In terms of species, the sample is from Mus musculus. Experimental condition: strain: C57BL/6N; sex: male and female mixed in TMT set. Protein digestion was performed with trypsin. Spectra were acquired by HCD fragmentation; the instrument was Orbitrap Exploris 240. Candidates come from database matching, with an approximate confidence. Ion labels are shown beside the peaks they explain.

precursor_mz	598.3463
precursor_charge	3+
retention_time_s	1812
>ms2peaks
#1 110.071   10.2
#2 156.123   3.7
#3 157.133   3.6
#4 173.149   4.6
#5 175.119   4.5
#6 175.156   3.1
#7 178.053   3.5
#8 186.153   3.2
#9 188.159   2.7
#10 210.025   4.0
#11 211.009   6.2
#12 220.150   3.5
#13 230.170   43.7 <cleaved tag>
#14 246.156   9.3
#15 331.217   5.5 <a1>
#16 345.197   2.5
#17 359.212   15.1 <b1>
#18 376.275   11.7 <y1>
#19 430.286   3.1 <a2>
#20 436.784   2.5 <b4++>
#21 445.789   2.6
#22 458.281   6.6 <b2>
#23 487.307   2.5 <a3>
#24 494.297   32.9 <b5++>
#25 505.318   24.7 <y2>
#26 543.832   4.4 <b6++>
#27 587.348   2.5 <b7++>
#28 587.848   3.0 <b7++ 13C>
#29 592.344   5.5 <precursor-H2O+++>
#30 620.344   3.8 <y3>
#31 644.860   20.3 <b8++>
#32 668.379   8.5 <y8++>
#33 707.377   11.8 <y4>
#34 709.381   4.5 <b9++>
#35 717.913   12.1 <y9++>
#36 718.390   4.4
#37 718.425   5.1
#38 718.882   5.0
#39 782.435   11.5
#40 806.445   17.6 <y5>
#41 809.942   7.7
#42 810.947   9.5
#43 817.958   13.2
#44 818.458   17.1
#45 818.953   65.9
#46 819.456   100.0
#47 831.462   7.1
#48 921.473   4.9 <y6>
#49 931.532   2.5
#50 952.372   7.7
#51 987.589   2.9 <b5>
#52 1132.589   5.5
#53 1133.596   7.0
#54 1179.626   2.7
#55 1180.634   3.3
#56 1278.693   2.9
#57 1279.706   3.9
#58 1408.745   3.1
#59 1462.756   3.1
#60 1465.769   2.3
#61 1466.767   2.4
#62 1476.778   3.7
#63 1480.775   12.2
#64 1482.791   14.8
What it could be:
1) (+229.16)-EVGK(+229.16)DVSDEK(+229.16) - very strong, 99%
Theoretical neutral mass: 1792.0187 Da
Precursor error: -0.9 ppm
Explained intensity: 39%
From protein: Citrate synthase, mitochondrial (Cs, Q9CZU6)
Stretches of unproven order: G3-K4